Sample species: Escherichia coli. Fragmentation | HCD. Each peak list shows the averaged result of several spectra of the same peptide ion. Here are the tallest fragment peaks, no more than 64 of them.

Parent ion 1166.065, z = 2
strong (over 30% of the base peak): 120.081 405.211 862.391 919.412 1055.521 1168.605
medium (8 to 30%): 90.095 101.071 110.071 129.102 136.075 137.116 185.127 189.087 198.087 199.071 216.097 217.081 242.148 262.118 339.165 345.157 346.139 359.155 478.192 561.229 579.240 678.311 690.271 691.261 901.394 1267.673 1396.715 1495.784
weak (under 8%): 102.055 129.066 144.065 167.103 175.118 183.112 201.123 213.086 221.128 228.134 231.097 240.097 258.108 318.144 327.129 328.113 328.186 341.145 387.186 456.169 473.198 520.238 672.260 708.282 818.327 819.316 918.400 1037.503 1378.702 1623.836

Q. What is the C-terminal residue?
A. R = arginine.

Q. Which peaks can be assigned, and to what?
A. y1 +R[Label:13C(6)15N(4)] at 185.127, y2 +G at 242.148, y3 +Y at 405.211, y4 +D at 520.238, y6 +GT at 678.311, y8 +PS at 862.391, y9 +G at 919.412, y10 +K[Label:13C(6)15N(2)] at 1055.521, y11 +I at 1168.605, y12 +V at 1267.673, y13 +E at 1396.715, y14 +V at 1495.784, y15 +Q at 1623.836, b2 +DT at 217.081, b4 +FN at 478.192, b5 +T at 579.240, b6 +E at 708.282, y9-H2O at 901.394, y10-H2O at 1037.503, y13-H2O at 1378.702, b2-H2O at 199.071, b3-H2O at 346.139, b5-H2O at 561.229, b6-H2O at 690.271, b6-NH3 at 691.261, b7-H2O at 818.327, b7-NH3 at 819.316, a2 at 189.087, internal NT-H2O at 198.087, internal TE-H2O at 213.086, internal NT at 216.097, internal QV at 228.134, internal TE at 231.097, internal EQ-H2O at 240.097, internal EQ at 258.108, internal FN at 262.118, internal VEV at 328.186, internal TEQ-H2O at 341.145, internal TEQ at 359.155, internal NTEQ at 473.198, Q immonium at 101.071, E immonium at 102.055, F immonium at 120.081, Y immonium at 136.075

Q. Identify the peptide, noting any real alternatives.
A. DTFNTEQVEVIK[Label:13C(6)15N(2)]GPSGTDYGR[Label:13C(6)15N(4)]
Reliability: 99%
Runners-up: n/a